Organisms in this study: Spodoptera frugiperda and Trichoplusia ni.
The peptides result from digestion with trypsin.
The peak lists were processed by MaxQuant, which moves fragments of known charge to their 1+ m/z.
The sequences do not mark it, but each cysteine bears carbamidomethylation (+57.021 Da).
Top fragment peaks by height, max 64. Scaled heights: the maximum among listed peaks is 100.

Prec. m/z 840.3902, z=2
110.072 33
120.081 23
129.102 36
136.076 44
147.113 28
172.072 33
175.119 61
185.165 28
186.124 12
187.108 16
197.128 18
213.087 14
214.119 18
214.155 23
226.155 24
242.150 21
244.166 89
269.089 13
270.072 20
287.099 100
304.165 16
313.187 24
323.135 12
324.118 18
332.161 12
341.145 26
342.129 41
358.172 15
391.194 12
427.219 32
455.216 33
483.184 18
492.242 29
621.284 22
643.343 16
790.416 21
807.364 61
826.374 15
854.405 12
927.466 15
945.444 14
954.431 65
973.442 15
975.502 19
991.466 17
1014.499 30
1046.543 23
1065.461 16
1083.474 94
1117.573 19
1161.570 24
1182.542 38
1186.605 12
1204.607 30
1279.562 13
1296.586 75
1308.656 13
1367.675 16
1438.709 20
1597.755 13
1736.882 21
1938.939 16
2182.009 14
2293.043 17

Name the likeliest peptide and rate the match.
[-17.0265]-QTEIFSHFM[+15.9949]TNTPK
Estimated probability: 99%
Other contenders: n/a

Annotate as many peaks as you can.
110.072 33 Imm-H
120.081 23 Imm-F
129.102 36 y1-H2O
136.076 44 unassigned
147.113 28 y1
172.072 33 unassigned
175.119 61 unassigned
185.165 28 unassigned
186.124 12 unassigned
187.108 16 unassigned
197.128 18 unassigned
213.087 14 b2
214.119 18 unassigned
214.155 23 unassigned
226.155 24 y2-H2O
242.150 21 unassigned
244.166 89 y2
269.089 13 unassigned
270.072 20 unassigned
287.099 100 unassigned
304.165 16 unassigned
313.187 24 unassigned
323.135 12 unassigned
324.118 18 b3-H2O
332.161 12 unassigned
341.145 26 unassigned
342.129 41 b3
358.172 15 unassigned
391.194 12 unassigned
427.219 32 a4
455.216 33 b4
483.184 18 unassigned
492.242 29 unassigned
621.284 22 unassigned
643.343 16 y6-CH4SO
790.416 21 unassigned
807.364 61 unassigned
826.374 15 b7
854.405 12 y7
927.466 15 y8-CH4SO
945.444 14 a8
954.431 65 unassigned
973.442 15 b8
975.502 19 unassigned
991.466 17 y8
1014.499 30 y9-CH4SO
1046.543 23 unassigned
1065.461 16 unassigned
1083.474 94 unassigned
1117.573 19 unassigned
1161.570 24 y10-CH4SO
1182.542 38 unassigned
1186.605 12 unassigned
1204.607 30 unassigned
1279.562 13 unassigned
1296.586 75 unassigned
1308.656 13 unassigned
1367.675 16 unassigned
1438.709 20 unassigned
1597.755 13 unassigned
1736.882 21 unassigned
1938.939 16 unassigned
2182.009 14 unassigned
2293.043 17 unassigned